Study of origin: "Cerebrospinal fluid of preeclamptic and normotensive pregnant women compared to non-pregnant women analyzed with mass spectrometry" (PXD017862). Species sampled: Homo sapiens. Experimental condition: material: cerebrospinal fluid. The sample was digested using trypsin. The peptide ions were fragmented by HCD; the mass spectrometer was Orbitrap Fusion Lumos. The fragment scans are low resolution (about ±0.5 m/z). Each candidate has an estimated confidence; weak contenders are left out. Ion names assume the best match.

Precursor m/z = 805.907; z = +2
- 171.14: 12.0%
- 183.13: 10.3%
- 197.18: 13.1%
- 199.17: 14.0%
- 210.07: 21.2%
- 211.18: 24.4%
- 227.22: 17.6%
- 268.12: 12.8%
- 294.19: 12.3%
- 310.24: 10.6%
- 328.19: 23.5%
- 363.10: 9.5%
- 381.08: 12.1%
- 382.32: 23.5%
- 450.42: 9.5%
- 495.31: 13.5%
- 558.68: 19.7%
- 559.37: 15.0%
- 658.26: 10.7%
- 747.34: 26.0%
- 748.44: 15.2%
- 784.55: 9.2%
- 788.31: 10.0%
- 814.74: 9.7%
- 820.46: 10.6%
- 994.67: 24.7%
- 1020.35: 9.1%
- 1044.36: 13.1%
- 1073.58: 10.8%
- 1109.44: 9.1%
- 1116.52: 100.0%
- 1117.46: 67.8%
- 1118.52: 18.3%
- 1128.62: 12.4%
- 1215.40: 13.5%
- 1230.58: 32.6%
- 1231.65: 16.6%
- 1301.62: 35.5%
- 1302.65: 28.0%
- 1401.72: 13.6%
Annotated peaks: 820.46 y6, 1116.52 y9 +PQA, 558.68 y9^2, 1230.58 y10 +N, 1301.62 y11 +A, 211.18 b2 +LP, 310.24 b3 +V, 495.31 b5 +AN, 363.10 b4-H2O, 183.13 a2, 1117.46 y9+i, 1231.65 y10+i, 1302.65 y11+i
Top candidate: LPVANPQACENWLR
Est. probability: 0.85
Other contenders: another sequence or form (0.15)
Modifications: none | Formula: C71H111N21O20S | Matched intensity: 49% | Backbone bonds with an ion: 5 of 13 | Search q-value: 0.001